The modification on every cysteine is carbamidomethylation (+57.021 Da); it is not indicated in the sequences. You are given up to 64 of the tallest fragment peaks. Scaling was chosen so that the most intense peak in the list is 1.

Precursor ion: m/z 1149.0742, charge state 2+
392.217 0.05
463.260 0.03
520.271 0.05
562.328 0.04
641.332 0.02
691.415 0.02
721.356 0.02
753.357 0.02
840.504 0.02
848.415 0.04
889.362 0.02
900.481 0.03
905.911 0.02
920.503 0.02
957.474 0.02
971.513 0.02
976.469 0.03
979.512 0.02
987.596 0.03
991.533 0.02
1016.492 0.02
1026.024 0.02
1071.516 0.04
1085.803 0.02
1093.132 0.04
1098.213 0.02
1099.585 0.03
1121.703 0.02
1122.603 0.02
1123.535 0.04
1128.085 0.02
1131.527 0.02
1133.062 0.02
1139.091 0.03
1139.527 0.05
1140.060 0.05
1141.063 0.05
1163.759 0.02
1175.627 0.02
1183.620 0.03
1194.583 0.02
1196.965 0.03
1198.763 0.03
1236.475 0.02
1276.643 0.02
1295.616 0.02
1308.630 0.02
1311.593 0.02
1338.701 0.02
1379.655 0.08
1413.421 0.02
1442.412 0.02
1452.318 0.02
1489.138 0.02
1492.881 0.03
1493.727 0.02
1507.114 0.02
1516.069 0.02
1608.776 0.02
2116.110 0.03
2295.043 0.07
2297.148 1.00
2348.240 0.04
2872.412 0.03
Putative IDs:
1) FTTLVQDLANAFQQEAQTSGK	99%
Modifications: none
Calculated monoisotopic mass: 2296.1335 Da
Explained intensity: 55%
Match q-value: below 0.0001
From protein: Chitotriosidase-1 (CHIT1, Q13231)
Protein positions: 155-175
Protein's organism: Homo sapiens
Assignments: 392.22 (y4); 463.26 (b4); 520.27 (y5); 562.33 (b5); 848.42 (y8); 900.48 (b8-H2O); 971.51 (b9-H2O); 976.47 (y9); 1016.49 (y19-NH3^2+); 1123.54 (y10); 1140.06 (p-H2O^2+); 1194.58 (y11); 1308.63 (y12); 1379.66 (y13); 2297.15 (p)

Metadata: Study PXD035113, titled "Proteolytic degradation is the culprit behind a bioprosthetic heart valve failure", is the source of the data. Species sampled: Homo sapiens. Proteins were subjected to digestion with trypsin. MS/MS acquired on maXis.